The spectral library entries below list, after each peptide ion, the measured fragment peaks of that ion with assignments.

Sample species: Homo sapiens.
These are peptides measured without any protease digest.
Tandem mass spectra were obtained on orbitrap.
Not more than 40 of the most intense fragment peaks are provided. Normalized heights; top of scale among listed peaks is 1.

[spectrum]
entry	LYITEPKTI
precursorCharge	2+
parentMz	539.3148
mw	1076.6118
m/z (Th)	RA	Annotation
249.16	1.00	a(2)+
86.10	0.83	immonium L/I
136.08	0.83	immonium Y
458.30	0.71	y(4)+
226.15	0.57	internal PK
277.15	0.49	b(2)+
120.08	0.37
801.47	0.28	y(7)+
182.08	0.26
688.39	0.25	y(6)+
129.10	0.21
440.29	0.14	y(4)-H2O+
165.05	0.12
327.20	0.09	internal PKT
782.38	0.08
569.33	0.07	y(5)-H2O+
283.13	0.07
670.38	0.07	y(6)-H2O+
84.08	0.06	immonium K-NH3
964.53	0.05	y(8)+
159.06	0.05
165.10	0.04
215.14	0.03	y(2)-H2O+
557.29	0.03
132.10	0.03	y(1)+
233.15	0.03	y(2)+
754.39	0.02
187.14	0.02
219.15	0.02
587.33	0.02	y(5)+
898.51	0.02
438.24	0.02
456.25	0.02	internal TEPK
166.09	0.02
84.24	0.02
783.45	0.02	y(7)-H2O+
180.07	0.02
197.13	0.02
764.40	0.02
326.17	0.02
Conf.: secure, 99%

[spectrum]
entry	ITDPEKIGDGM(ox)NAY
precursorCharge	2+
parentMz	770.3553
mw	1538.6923
m/z (Th)	RA	Annotation
187.14	1.00	a(2)+
1029.47	1.00
958.42	0.89
215.14	0.88	b(2)+
1210.54	0.78	y(11)+
129.10	0.67
136.08	0.65	immonium Y
312.16	0.65	b(3)-H2O+
439.10	0.63
605.77	0.49	y(11)++
355.20	0.48	internal PEK
182.08	0.47	y(1)+
742.43	0.45
457.11	0.44
330.17	0.43	b(3)+
315.11	0.40
285.10	0.32
186.09	0.32	internal NA
640.33	0.31	internal PEKIGD
197.13	0.31	b(2)-H2O+
1073.46	0.31
844.39	0.28
468.28	0.27	internal PEKI
142.12	0.27
227.10	0.24	internal PE
253.12	0.22	y(2)+
1146.54	0.22	y(11)-CH4SO+
684.35	0.21	b(6)+
120.08	0.20
984.45	0.20	y(9)+
1173.54	0.19	b(11)+
158.09	0.19	internal NA-CO
1174.51	0.17
1325.59	0.17	y(12)+
342.13	0.15	internal DPE
572.75	0.15
797.44	0.15	b(7)+
965.46	0.15
217.08	0.14	internal TD
779.43	0.14	b(7)-H2O+
Conf.: secure, 99%

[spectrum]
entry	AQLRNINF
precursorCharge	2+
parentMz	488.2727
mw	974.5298
m/z (Th)	RA	Annotation
86.10	1.00	immonium L/I
120.08	0.87	immonium F
72.08	0.59
668.42	0.54	a(6)+
694.30	0.43
811.44	0.42
132.10	0.41
136.08	0.31
776.44	0.30	y(6)+
166.09	0.28	y(1)+
583.33	0.27	b(5)+
200.10	0.23	b(2)+
70.07	0.23
89.07	0.20
696.41	0.20	b(6)+
727.32	0.19
110.07	0.19
810.46	0.18	b(7)+
129.10	0.17
285.23	0.16
365.14	0.16
676.29	0.16
87.06	0.15	immonium N
649.28	0.14
120.06	0.14
84.08	0.14
645.37	0.14
550.17	0.13
746.43	0.11
612.35	0.11
303.15	0.11
182.08	0.10
759.41	0.10	y(6)-NH3+
663.35	0.09	y(5)+
647.35	0.09
341.22	0.09
263.10	0.09	y(2)-NH3+
231.17	0.08
611.36	0.08
246.07	0.08
Conf.: secure, 99%

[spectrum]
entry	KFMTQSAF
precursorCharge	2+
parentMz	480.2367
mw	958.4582
m/z (Th)	RA	Annotation
166.09	1.00	y(1)+
120.08	0.93	immonium F
705.34	0.43	b(6)-H2O+
86.10	0.39
84.08	0.33	immonium K-NH3
129.10	0.26
70.06	0.17
723.35	0.16	b(6)+
136.08	0.14
72.08	0.12
794.39	0.10	b(7)+
237.12	0.10	y(2)+
84.05	0.09	immonium Q-NH3
407.21	0.08	b(3)+
490.25	0.07	b(4)-H2O+
508.26	0.07	b(4)+
959.44	0.07
101.07	0.07	immonium Q
159.08	0.07	internal SA
636.32	0.07	b(5)+
621.33	0.07
104.05	0.06	immonium M
389.20	0.06	b(3)-H2O+
230.11	0.05	internal TQ
171.11	0.05
299.14	0.05
525.29	0.05
110.07	0.05
359.70	0.05
187.14	0.04
74.06	0.04	immonium T
830.50	0.04
131.08	0.04	internal SA-CO
370.17	0.04
619.29	0.04	b(5)-NH3+
198.09	0.04
688.31	0.04
344.66	0.04
718.39	0.03
766.39	0.03	a(7)+
Conf.: secure, 99%